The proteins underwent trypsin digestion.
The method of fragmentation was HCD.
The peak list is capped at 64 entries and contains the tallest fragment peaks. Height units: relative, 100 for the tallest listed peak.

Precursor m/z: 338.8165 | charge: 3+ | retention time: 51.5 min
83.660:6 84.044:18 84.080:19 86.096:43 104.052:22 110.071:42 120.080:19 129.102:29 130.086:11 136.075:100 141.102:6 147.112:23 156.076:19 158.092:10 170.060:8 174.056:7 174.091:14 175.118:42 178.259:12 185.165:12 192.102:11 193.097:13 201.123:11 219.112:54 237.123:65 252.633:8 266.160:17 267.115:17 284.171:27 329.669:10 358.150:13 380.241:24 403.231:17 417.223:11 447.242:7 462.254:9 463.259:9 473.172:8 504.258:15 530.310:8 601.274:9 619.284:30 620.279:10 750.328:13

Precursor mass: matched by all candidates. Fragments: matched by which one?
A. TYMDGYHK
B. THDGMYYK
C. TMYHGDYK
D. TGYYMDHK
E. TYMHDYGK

Option A.

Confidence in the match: near certain
Interpreted peaks: 147.112 = y1 | 284.171 = y2 | 447.242 = y3 | 504.258 = y4 | 252.633 = y4++ | 619.284 = y5 | 750.328 = y6 | 129.102 = y1-H2O | 130.086 = y1-NH3 | 266.160 = y2-H2O | 601.274 = y5-H2O | 237.123 = a2 | 358.150 = internal-GYH | 84.080 = immonium K-NH3 | 104.052 = immonium M | 110.071 = immonium H | 136.075 = immonium Y